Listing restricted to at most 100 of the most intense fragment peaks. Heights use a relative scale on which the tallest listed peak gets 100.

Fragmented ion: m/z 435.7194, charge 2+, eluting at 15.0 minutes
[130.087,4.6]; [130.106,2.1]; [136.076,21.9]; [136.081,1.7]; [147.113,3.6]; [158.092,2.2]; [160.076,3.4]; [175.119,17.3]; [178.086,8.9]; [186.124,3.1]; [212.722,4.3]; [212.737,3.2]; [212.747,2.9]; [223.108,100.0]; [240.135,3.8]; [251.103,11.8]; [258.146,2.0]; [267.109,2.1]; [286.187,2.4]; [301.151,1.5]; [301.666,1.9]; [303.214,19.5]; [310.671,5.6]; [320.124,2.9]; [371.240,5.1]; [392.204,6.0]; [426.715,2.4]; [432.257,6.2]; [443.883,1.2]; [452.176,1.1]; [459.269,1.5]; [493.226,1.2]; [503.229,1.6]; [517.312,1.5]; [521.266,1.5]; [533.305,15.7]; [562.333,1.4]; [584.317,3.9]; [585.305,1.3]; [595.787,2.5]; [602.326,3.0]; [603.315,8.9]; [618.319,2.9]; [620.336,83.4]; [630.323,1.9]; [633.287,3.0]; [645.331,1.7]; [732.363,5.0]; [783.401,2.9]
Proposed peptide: SYSTEKR
Match probability: 99%
Chemical formula: C36H59N11O14; Calculated mass: 869.4243 Da; Mass error: -0.1 ppm; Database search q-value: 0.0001; Protein match: Transcriptional regulator ATRX (Atrx, Q61687); Position in protein: 450-456; Taxon: Mus musculus; Observed mass: 869.424 Da; Order not shown by the fragments: none
Peak assignments: 136.076 [Imm-Y]; 158.092 [y(1)-NH3]; 175.119 [y(1)]; 223.108 [a(2)]; 240.135 [internal-EK-H2O]; 251.103 [b(2)]; 258.146 [internal-EK]; 286.187 [y(2)-NH3]; 301.666 [y(5)-H2O++]; 303.214 [y(2)]; 310.671 [y(5)++]; 320.124 [b(3)-H2O]; 392.204 [y(6)++]; 426.715 [precursor-H2O++]; 432.257 [y(3)]; 533.305 [y(4)]; 602.326 [y(5)-H2O]; 603.315 [y(5)-NH3]; 620.336 [y(5)]; 783.401 [y(6)]

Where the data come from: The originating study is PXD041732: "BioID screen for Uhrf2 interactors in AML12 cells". Species sampled: Mus musculus. The study asks which proteins interact with the ubiquitin ligase Uhrf2 in hepatocytes, since Uhrf2 regulates liver regeneration. AML12 cells with doxycycline-inducible Uhrf2-BioID were biotin-labelled, some also treated with the proteasome inhibitor MG-132, and biotinylated proteins were pulled down with streptavidin for mass spectrometry. Experimental condition: strain: AML12; material: hepatocyte cell line cells; genotype: doxycycline-inducible Uhrf2-BioID; treatment: doxycycline + MG-132; dose: doxycycline 10 ug/ml, MG-132 5 uM; medium: DMEM, 10% FBS, 1% penicillin/streptomycin, 50 uM biotin; extract: streptavidin pull-down of biotinylated proteins. Proteins were subjected to digestion with trypsin. Instrument | Q Exactive HF.